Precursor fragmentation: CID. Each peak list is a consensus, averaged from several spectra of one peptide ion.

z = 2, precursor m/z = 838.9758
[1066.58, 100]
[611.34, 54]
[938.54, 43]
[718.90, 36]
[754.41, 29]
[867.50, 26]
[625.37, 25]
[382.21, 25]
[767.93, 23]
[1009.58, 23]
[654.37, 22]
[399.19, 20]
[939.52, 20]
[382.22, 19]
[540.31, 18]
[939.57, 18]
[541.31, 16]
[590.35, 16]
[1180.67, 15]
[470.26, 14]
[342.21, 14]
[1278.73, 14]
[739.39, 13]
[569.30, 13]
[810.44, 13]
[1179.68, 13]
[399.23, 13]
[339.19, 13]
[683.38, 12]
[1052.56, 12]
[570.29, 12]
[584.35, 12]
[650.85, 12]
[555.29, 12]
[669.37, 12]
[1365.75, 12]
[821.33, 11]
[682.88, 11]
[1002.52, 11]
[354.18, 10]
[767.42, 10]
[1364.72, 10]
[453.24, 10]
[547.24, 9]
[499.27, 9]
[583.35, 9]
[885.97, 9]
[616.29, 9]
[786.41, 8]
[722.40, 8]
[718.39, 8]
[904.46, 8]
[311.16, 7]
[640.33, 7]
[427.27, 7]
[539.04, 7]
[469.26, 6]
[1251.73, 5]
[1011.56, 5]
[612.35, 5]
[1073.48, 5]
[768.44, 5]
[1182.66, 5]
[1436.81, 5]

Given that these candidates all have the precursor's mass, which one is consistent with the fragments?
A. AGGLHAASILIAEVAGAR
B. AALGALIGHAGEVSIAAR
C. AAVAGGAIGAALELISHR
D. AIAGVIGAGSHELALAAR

C, i.e. AAVAGGAIGAALELISHR.

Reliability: 99%
Fragment annotation:
  625.37 y5
  754.41 y6
  867.50 y7
  938.54 y8
  1009.58 y9
  1066.58 y10
  1179.68 y11
  590.35 y11(2+)
  654.37 y13(2+)
  682.88 y14(2+)
  718.39 y15(2+)
  767.93 y16(2+)
  611.34 b8
  810.44 b11
  1052.56 b13
  1278.73 b15
  1365.75 b16
  583.35 a8
  612.35 b8 13C
  683.38 y14(2+) 13C
  768.44 y16(2+) 13C
  1180.67 y11 13C